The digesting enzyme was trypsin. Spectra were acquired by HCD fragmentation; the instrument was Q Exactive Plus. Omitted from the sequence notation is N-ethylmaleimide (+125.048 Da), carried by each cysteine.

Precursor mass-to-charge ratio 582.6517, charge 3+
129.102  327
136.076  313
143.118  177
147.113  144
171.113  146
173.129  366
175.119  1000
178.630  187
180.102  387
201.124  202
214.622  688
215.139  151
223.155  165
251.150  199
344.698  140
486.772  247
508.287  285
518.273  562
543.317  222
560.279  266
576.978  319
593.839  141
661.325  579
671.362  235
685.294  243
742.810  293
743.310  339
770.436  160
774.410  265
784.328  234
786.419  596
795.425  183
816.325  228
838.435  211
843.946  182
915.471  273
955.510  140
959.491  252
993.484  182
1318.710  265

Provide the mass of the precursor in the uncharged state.
Multiplying (m/z − 1.00728) by 3 gives a neutral mass of 1744.933 Da.

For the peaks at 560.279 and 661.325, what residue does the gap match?
Delta = 101.046; match: threonine (T) (residue mass 101.048).

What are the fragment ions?
* 175.119 = y(1)
* 560.279 = y(5)
* 661.325 = y(6)
* 774.410 = y(7)
* 959.491 = y(9)
* 1318.710 = y(12)
* 795.425 = y(14)^2
* 214.622 = b(3)^2
* 344.698 = b(5)^2
* 486.772 = b(8)^2
* 543.317 = b(9)^2
* 593.839 = b(10)^2
* 786.419 = b(14)^2
* 671.362 = b(5)-17
* 770.436 = b(6)-17
* 955.510 = b(8)-17
* 576.978 = precursor-17^3
* 215.139 = int LT

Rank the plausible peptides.
#1 RRDFLVGQLTAQADR	99%

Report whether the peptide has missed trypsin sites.
The chain stayed uncut after R1 and R2, which makes 2.

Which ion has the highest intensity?
Ion: y(1). m/z: 175.119. Corresponds to the last residue (R), charge 1+.

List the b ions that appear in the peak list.
b3, b5, b8, b9, b10 and b14.

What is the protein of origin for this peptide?
DNA topoisomerase 2 (Top2, P15348), residues 1015 to 1029.